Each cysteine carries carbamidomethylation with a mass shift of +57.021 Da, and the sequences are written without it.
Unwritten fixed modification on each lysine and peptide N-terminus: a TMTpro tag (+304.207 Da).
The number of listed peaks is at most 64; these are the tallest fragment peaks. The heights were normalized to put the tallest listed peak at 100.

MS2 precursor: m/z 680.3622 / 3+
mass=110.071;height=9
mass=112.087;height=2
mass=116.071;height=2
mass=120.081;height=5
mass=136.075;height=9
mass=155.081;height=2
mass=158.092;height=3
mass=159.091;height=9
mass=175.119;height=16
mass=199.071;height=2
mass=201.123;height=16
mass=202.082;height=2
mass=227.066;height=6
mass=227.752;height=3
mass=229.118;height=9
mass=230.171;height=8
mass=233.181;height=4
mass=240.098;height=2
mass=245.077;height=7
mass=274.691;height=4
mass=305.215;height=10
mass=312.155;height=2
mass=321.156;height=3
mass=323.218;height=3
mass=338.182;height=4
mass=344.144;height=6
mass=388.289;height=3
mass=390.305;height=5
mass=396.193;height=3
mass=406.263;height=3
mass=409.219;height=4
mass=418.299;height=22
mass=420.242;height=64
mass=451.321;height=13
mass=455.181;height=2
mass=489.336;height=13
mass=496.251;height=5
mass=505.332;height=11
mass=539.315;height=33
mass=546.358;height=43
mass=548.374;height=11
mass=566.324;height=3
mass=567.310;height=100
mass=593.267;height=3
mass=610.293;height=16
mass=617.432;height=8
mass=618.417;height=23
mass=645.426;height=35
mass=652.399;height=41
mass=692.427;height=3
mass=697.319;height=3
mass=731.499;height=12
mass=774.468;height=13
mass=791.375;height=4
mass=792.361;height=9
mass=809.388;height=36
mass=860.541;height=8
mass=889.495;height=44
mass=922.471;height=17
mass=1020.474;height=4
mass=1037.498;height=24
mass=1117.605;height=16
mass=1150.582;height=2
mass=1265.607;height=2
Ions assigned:
175.12 y1 +R
338.18 y2 +Y
409.22 y3 +A
496.25 y4 +S
610.29 y5 +N
809.39 y7 +QA
922.47 y8 +I
1037.50 y9 +D
1150.58 y10 +I
1265.61 y11 +D
418.30 b1 +I
489.34 b2 +A
546.36 b3 +G
645.43 b4 +V
774.47 b5 +E
889.50 b6 +D
1117.61 b8 +ID
158.09 y1-NH3
321.16 y2-NH3
593.27 y5-NH3
791.38 y7-H2O
792.36 y7-NH3
396.19 y7-H2O 2+
1020.47 y9-NH3
390.31 a1
617.43 a4
201.12 internal VE-CO
202.08 internal NS
227.07 internal ED-H2O
229.12 internal VE
245.08 internal ED
344.14 internal VED
112.09 imm. R-NH3
136.08 imm. Y
305.22 intact tag
Peptide call: IAGVEDIDIQANSAYR - 0.99
PTMs: only the fixed ones; Formula: C82[13C]7H144N22[15N]2O30; Theoretical neutral mass: 2038.0656 Da; Mass error: -0.4 ppm; Intensity explained: 52%; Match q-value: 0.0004; Organism: Homo sapiens; Precursor neutral mass: 2038.065 Da; Residues the ladder does not order: Q10-A11

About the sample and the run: Biological source: Homo sapiens. Sample conditions: material: cells. Proteins were cut into peptides with trypsin. Tandem mass spectra were obtained by HCD.